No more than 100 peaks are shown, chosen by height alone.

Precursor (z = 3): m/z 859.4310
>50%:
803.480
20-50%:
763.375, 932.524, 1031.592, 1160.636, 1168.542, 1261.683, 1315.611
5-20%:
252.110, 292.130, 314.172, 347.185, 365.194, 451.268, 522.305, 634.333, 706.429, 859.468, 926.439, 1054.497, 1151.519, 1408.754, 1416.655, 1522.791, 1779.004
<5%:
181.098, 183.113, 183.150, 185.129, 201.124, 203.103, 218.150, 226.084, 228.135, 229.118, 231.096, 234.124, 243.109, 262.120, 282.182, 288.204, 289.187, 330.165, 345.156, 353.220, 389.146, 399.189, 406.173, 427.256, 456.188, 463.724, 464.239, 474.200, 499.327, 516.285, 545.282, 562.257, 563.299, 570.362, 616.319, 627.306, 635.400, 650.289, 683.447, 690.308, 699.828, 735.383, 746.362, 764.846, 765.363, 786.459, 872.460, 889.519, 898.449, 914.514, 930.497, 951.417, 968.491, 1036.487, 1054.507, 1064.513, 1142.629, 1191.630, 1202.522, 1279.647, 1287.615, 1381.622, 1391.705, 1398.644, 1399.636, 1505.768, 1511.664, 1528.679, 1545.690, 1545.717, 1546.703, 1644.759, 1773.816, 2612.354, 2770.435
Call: HNIPTAEYQNFTEVEPALAYLR (99%)
Mods: none
Elemental formula: C117H174N30O36
Monoisotopic mass: 2575.2707 Da
Explained intensity: 86%
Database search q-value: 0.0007
Source protein: Phosphoribosylamine--glycine ligase (purD, A0AAW6NKT7)
Residues whose order the peaks leave open: H1-N2, P4-T5, A17-L18, L21-R22
Identified fragments: internal-AL 185.129, internal-EV-28 201.124, internal-TE-28 203.103, internal-NI 228.135, internal-EV 229.118, internal-TE 231.096, internal-NF-28 234.124, internal-QN 243.109, b2 252.110, internal-NF 262.120, internal-PAL 282.182, y2 288.204, internal-YQ 292.130, internal-TEV 330.165, b3-18 347.185, internal-PALA 353.220, b3 365.194, internal-PTAE 399.189, internal-YQN 406.173, y3 451.268, b8^2 463.724, internal-PALAY 516.285, y4 522.305, b5-18 545.282, internal-PTAEY 562.257, b5 563.299, b6-18 616.319, b6 634.333, internal-PTAEYQ 690.308, b12-18^2 699.828, y6 706.429, a7 735.383, b7 763.375, b13-17^2 764.846, y7-17 786.459, y7 803.480, y15-18^2 898.449, y8-18 914.514, b8 926.439, y8 932.524, y9 1031.592, b9-18 1036.487, b9 1054.497, b19-18^2 1054.507, y10-18 1142.629, b10-17 1151.519, y10 1160.636, b10 1168.542, y11 1261.683, a11 1287.615, b11 1315.611, b12-18 1398.644, b12-17 1399.636, y12 1408.754, b12 1416.655, y13-17 1505.768, y13 1522.791, b13-17 1528.679, b13 1545.690, b13 13C 1546.703, b14 1644.759, b15 1773.816

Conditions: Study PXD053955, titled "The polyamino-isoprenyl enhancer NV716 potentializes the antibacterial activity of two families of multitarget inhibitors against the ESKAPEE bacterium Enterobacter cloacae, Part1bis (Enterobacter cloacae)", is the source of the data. The biological source of the sample is Enterobacter cloacae. Sample details: strain: ATCC 23355; material: cell lysate; extract: streptavidin enrichment of click-labelled proteins. The proteins had been digested by trypsin. Note that the instrument was Q Exactive Plus. The software merged each recognised isotope cluster into one peak at charge 1.